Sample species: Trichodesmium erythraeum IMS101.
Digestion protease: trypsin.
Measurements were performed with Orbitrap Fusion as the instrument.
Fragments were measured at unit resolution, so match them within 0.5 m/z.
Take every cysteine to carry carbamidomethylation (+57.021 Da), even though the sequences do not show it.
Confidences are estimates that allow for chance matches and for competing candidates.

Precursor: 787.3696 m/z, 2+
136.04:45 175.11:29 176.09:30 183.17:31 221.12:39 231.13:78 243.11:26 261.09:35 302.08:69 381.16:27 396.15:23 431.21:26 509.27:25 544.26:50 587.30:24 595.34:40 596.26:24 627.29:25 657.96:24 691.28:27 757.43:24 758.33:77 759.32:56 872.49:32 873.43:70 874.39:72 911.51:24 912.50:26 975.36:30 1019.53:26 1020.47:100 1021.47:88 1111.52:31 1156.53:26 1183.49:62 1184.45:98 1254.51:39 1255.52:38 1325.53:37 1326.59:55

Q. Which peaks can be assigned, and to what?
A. 175.11 (y1 +R), 595.34 (y5), 758.33 (y6 +Y), 873.43 (y7 +D), 1020.47 (y8 +F), 1183.49 (y9 +Y), 1254.51 (y10 +A), 1325.53 (y11 +A), 231.13 (b2-18), 302.08 (b3-18), 221.12 (a2), 136.04 (immonium Y), 1255.52 (y10 M+1)

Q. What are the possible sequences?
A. {"FTAAYFDYSGLYR": "99%"}